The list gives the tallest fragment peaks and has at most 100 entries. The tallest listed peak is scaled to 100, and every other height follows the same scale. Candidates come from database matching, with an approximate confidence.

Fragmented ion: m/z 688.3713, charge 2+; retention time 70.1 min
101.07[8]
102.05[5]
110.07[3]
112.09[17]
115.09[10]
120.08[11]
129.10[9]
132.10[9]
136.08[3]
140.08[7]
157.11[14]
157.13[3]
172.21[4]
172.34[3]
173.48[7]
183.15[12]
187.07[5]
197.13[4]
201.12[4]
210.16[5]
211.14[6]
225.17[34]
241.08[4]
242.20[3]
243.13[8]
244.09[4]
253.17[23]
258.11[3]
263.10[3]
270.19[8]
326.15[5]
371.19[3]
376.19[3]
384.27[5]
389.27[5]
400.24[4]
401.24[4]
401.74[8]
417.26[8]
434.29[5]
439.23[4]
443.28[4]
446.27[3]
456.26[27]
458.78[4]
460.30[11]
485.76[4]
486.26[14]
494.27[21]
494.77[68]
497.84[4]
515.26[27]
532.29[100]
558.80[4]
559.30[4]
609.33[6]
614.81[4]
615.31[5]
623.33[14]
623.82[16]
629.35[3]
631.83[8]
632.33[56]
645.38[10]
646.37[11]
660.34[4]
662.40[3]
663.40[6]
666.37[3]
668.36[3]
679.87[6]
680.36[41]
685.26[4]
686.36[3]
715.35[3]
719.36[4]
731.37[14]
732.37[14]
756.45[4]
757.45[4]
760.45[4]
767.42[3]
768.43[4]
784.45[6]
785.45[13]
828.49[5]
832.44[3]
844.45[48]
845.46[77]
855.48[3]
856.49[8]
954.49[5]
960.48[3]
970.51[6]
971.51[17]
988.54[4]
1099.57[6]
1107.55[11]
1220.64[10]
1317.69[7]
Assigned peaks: 132.10 [y1] | 731.37 [y6] | 844.45 [y7] | 270.19 [b2] | 417.26 [b3] | 532.29 [b4] | 645.38 [b5] | 401.24 [b6++] | 494.27 [b8++] | 243.13 [y2-H2O] | 371.19 [y3-H2O] | 253.17 [b2-NH3] | 400.24 [b3-NH3] | 515.26 [b4-NH3] | 784.45 [b6-NH3] | 855.48 [b7-NH3] | 970.51 [b8-NH3] | 485.76 [b8-NH3++] | 242.20 [a2] | 389.27 [a3] | 376.19 [internal LFD] | 456.26 [internal DLRA] | 101.07 [imm. Q] | 102.05 [imm. E] | 112.09 [imm. R-NH3] | 120.08 [imm. F]
Best match: RLFDLRADQEL, probability 99%
Mods: none; Calculated monoisotopic mass: 1374.7256 Da; Matched intensity: 36%; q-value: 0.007

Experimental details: The origin of the sample is Homo sapiens. Sample details: run type: fraction series; strain: SK-N-MC expressing HLA-A*02:01; material: cells; health: Ewing sarcoma; treatment: interferon gamma; dose: 100 IU/mL; time: 24 h; extract: HLA class I peptides (bb7.2 immunoprecipitation); fraction: 4. Protease: none. Acquired on Orbitrap Fusion with HCD.